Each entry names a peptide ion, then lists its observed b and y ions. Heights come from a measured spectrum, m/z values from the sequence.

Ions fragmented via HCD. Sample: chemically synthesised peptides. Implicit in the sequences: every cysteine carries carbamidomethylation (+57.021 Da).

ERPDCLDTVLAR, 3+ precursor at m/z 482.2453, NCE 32
175.119 <57> <y1>
246.156 <24> <y2>
286.151 <15> <b2>
329.634 <9> <b5 2+>
359.240 <100> <y3>
386.176 <3> <b6 2+>
458.309 <57> <y4>
494.214 <7> <b8 2+>
498.231 <52> <b4>
559.356 <85> <y5>
658.261 <97> <b5>
674.383 <96> <y6>
771.345 <20> <b6>
787.467 <7> <y7>
886.372 <29> <b7>
987.420 <11> <b8>

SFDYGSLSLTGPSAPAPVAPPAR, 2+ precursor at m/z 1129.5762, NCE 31
175.119 <9> <y1>
235.108 <5> <b2>
343.209 <7> <y3>
350.135 <20> <b3>
440.262 <87> <y4>
511.299 <24> <y5>
513.198 <2> <b4>
570.219 <7> <b5>
657.251 <4> <b6>
707.420 <33> <y7>
770.336 <5> <b7>
778.457 <2> <y8>
857.368 <4> <b8>
875.510 <73> <y9>
946.547 <13> <y10>
1033.579 <4> <y11>
1071.499 <2> <b10>
1130.632 <100> <y12>
1187.653 <88> <y13>
1288.701 <76> <y14>
1401.785 <22> <y15>
1488.817 <39> <y16>
1601.901 <6> <y17>
1688.933 <3> <y18>
1745.954 <3> <y19>

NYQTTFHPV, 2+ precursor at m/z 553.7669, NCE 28
215.139 <49> <y2>
278.114 <41> <b2>
300.661 <3> <y5 2+>
352.198 <30> <y3>
406.172 <24> <b3>
415.214 <6> <y7 2+>
496.745 <5> <y8 2+>
499.266 <16> <y4>
507.220 <6> <b4>
600.314 <31> <y5>
701.362 <100> <y6>
829.420 <85> <y7>
892.395 <3> <b7>
992.484 <4> <y8>

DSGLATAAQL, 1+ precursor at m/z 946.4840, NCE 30
260.088 <45> <b3>
260.160 <54> <y2>
331.198 <26> <y3>
373.172 <84> <b4>
402.235 <14> <y4>
444.209 <100> <b5>
503.282 <15> <y5>
545.257 <57> <b6>
616.294 <73> <b7>
687.331 <51> <b8>
815.389 <7> <b9>

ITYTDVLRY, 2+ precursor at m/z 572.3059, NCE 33
182.081 <1> <y1>
215.139 <21> <b2>
338.182 <5> <y2>
451.266 <8> <y3>
465.240 <2> <y7 2+>
550.335 <23> <y4>
665.362 <30> <y5>
766.409 <66> <y6>
929.473 <100> <y7>
1030.520 <53> <y8>

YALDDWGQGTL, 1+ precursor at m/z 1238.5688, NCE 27
235.108 <22> <b2>
348.192 <15> <b3>
418.230 <21> <y4>
463.219 <32> <b4>
475.251 <31> <y5>
578.246 <65> <b5>
661.330 <75> <y6>
764.325 <100> <b6>
821.346 <56> <b7>
949.405 <95> <b8>
1004.468 <14> <y9>
1006.427 <34> <b9>
1107.474 <42> <b10>

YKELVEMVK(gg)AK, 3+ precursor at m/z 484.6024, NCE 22
147.113 <10> <y1>
218.150 <19> <y2>
280.182 <16> <y4 2+>
292.166 <7> <b2>
317.184 <12> <b5 2+>
345.702 <24> <y5 2+>
381.705 <29> <b6 2+>
410.223 <12> <y6 2+>
447.225 <20> <b7 2+>
460.288 <100> <y3>
496.760 <5> <b8 2+>
534.292 <24> <b4>
559.356 <69> <y4>
617.829 <7> <b9 2+>
633.361 <33> <b5>
644.868 <8> <y10 2+>
690.397 <65> <y5>
762.403 <58> <b6>
819.439 <34> <y6>
893.444 <55> <b7>
992.512 <5> <b8>

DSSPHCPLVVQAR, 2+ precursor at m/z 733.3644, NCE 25
175.119 <4> <y1>
246.156 <2> <y2>
374.215 <6> <y3>
471.763 <2> <y8 2+>
473.283 <12> <y4>
524.210 <16> <b5>
540.293 <16> <y9 2+>
572.352 <4> <y5>
588.819 <100> <y10 2+>
632.335 <12> <y11 2+>
675.851 <49> <y12 2+>
684.241 <33> <b6>
685.436 <2> <y6>
782.488 <68> <y7>
894.377 <4> <b8>
942.519 <34> <y8>
993.446 <7> <b9>
1079.578 <8> <y9>
1092.514 <4> <b10>
1176.631 <5> <y10>
1220.573 <2> <b11>
1291.610 <2> <b12>

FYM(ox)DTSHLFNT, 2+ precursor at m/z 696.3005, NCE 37
120.066 <49> <y1>
234.108 <67> <y2>
311.139 <100> <b2>
381.177 <5> <y3>
449.674 <48> <b7 2+>
458.174 <41> <b3>
494.261 <7> <y4>
541.235 <4> <y9 2+>
573.201 <15> <b4>
631.320 <47> <y5>
718.352 <22> <y6>
761.281 <16> <b6>
819.400 <19> <y7>
934.427 <41> <y8>
1011.424 <34> <b8>
1081.462 <38> <y9>
1158.492 <5> <b9>

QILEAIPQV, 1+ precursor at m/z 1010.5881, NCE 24
242.150 <2> <b2>
343.198 <38> <y3>
355.234 <3> <b3>
456.282 <6> <y4>
484.277 <4> <b4>
527.319 <3> <y5>
555.314 <53> <b5>
668.398 <100> <b6>
765.451 <1> <b7>
769.445 <1> <y7>
893.509 <2> <b8>

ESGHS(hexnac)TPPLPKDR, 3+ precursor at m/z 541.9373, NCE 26
175.119 <18> <y1>
258.150 <36> <y4 2+>
411.162 <14> <b4>
411.745 <23> <y7 2+>
498.717 <3> <b8 2+>
515.294 <100> <y4>
628.378 <3> <y5>
704.365 <3> <y11 2+>
725.430 <16> <y6>
822.483 <72> <y7>
923.531 <12> <y8>

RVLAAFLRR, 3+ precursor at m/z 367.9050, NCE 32
166.114 <1> <y2 2+>
175.119 <100> <y1>
222.656 <7> <y3 2+>
256.177 <26> <b2>
296.190 <8> <y4 2+>
331.220 <8> <y2>
331.708 <6> <y5 2+>
367.227 <15> <y6 2+>
369.261 <47> <b3>
423.769 <44> <y7 2+>
440.298 <67> <b4>
444.304 <11> <y3>
464.298 <8> <b8 2+>
473.303 <70> <y8 2+>
511.335 <57> <b5>
591.373 <7> <y4>
658.404 <19> <b6>
662.410 <5> <y5>
733.447 <7> <y6>
771.488 <9> <b7>
846.531 <4> <y7>

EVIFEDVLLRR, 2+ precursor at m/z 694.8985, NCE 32
175.119 <75> <y1>
229.118 <100> <b2>
328.732 <92> <y5 2+>
331.220 <6> <y2>
342.202 <41> <b3>
386.245 <34> <y6 2+>
444.304 <6> <y3>
450.767 <5> <y7 2+>
489.271 <8> <b4>
524.301 <31> <y8 2+>
557.388 <8> <y4>
580.843 <60> <y9 2+>
618.313 <5> <b5>
630.377 <49> <y10 2+>
656.457 <67> <y5>
733.340 <14> <b6>
771.484 <17> <y6>
832.409 <4> <b7>
900.526 <12> <y7>
945.493 <2> <b8>
1047.595 <21> <y8>
1160.679 <8> <y9>
1214.678 <21> <b10>

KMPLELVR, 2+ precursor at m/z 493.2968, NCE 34
175.119 <7> <y1>
260.143 <8> <b2>
274.187 <1> <y2>
363.729 <32> <y6 2+>
387.271 <6> <y3>
429.249 <2> <y7 2+>
516.314 <13> <y4>
629.398 <11> <y5>
726.451 <100> <y6>
857.491 <14> <y7>